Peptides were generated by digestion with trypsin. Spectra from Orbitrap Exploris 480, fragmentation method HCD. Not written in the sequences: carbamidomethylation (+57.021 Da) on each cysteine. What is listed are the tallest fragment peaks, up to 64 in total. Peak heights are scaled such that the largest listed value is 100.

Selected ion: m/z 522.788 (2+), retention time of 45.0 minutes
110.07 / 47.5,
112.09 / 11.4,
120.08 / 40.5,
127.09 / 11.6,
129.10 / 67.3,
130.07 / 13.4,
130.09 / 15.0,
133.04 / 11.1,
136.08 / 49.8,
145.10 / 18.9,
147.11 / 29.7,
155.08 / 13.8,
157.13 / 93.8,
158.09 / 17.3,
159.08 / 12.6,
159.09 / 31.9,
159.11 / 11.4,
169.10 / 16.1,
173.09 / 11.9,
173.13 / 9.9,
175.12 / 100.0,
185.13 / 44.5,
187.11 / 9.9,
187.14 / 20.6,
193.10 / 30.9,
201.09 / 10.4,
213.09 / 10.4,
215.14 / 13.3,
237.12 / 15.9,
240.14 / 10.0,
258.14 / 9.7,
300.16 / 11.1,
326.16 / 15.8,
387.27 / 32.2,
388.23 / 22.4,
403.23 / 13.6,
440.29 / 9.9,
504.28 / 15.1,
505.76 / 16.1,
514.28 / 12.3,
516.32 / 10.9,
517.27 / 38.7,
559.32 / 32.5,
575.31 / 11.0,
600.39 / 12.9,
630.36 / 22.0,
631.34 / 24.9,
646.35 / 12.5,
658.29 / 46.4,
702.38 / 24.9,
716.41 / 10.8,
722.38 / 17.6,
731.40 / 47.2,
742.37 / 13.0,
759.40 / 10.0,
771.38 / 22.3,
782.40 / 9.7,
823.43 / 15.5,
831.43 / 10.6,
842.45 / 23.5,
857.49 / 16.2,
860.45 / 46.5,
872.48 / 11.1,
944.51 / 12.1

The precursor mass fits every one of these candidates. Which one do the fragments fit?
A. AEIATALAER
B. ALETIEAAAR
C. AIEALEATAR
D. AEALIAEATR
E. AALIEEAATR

The answer is B. Counting the matched b and y ions gives 4 for A, 7 for B, 4 for C, 2 for D and 1 for E.

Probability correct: 99%
Matched peaks:
y1: 175.12
a2: 157.13
y7: 731.40
y8: 860.45
b2: 185.13
y5: 517.27
y4: 388.23
y6: 630.36
y1-17: 158.09
precursor-17^2: 514.28
R-17 immonium: 112.09